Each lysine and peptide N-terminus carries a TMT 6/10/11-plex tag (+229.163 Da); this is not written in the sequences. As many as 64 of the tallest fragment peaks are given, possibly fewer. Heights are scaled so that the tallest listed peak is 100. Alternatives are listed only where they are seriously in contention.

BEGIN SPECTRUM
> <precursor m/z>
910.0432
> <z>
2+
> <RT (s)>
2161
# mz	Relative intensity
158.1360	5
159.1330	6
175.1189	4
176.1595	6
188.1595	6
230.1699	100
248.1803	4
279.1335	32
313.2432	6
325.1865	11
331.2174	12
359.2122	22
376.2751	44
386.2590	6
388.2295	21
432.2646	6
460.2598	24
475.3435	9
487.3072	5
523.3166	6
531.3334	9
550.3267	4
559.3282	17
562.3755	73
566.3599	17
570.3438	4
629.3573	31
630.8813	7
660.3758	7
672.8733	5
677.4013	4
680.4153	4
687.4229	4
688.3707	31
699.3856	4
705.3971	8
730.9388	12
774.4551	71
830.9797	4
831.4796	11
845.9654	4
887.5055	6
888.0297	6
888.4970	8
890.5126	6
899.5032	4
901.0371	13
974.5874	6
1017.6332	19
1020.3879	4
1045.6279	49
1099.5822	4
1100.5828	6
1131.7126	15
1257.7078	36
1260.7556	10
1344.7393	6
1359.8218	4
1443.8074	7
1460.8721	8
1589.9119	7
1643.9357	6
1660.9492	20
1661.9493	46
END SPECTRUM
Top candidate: ETVEKPDSVK, 99%
Mods: only the fixed ones; Explained intensity: 72%; Bonds covered: 9 of 9; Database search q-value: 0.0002; Taxon: Drosophila melanogaster; Residues the ladder does not order: none
Peak assignments: intact tag at 230.1699 | a1 at 331.2174 | b1 at 359.2122 | y1 at 376.2751 | a2 at 432.2646 | b2 at 460.2598 | y2 at 475.3435 | int EK at 487.3072 | b5²⁺ at 523.3166 | a3 at 531.3334 | b3 at 559.3282 | y3 at 562.3755 | y6²⁺ at 566.3599 | int KPD at 570.3438 | b7²⁺ at 629.3573 | y7²⁺ at 630.8813 | y4-NH3 at 660.3758 | b8²⁺ at 672.8733 | y4 at 677.4013 | y8²⁺ at 680.4153 | int TVEK at 687.4229 | b4 at 688.3707 | int EKPD at 699.3856 | y9²⁺ at 730.9388 | y5 at 774.4551 | precursor-H2O²⁺ at 901.0371 | a5 at 1017.6332 | b5 at 1045.6279 | y6 at 1131.7126 | b7 at 1257.7078 | y7 at 1260.7556 | b8 at 1344.7393 | y8 at 1359.8218 | b9 at 1443.8074 | y9 at 1460.8721

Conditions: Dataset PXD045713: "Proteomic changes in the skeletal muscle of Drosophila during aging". Sample organism: Drosophila melanogaster. Experimental condition: run type: fraction series; strain: w1118; material: thorax (skeletal muscle), male; mixed conditions: age 1 week and 8 weeks; fraction: 9. Digestion enzyme: trypsin. Data were collected with HCD fragmentation on Orbitrap Fusion.